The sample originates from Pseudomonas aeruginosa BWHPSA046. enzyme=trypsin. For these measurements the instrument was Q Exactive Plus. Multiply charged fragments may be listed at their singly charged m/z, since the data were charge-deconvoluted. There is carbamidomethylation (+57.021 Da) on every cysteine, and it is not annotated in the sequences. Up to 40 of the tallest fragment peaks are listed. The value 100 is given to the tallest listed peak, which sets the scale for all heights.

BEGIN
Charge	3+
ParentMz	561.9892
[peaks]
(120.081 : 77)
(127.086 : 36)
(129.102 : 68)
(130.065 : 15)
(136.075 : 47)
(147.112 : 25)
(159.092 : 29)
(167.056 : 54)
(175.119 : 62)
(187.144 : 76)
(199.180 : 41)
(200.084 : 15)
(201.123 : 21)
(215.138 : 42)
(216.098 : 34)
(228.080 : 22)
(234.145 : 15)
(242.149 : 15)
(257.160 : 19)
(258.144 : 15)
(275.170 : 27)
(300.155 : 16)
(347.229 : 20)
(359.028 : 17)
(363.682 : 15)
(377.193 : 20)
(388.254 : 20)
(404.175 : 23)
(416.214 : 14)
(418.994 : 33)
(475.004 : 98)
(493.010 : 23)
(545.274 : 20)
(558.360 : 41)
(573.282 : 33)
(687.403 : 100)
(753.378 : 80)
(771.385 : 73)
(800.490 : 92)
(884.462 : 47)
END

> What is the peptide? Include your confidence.
LKDTDPTILEAVLQK
Confidence in the match: near certain, 99%

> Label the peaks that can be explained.
129.10 = y1-H2O, 147.11 = y1, 257.16 = y2-H2O, 258.14 = y2-NH3, 275.17 = y2, 300.16 = int EAV, 377.19 = b7-H2O++, 388.25 = y3, 558.36 = y5, 573.28 = b5, 687.40 = y6, 753.38 = b7-H2O, 771.39 = b7, 800.49 = y7, 884.46 = b8

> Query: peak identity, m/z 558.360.
The annotation at m/z 558.360 is y5, which stands for the last 5 residues (AVLQK), charge 1+.

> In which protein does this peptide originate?
UDP-N-acetylglucosamine 1-carboxyvinyltransferase (murA, Q9HVW7), residues 254 to 268.

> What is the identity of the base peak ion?
m/z 687.403 is due to y6, that is, the last 6 residues (EAVLQK), charge 1+.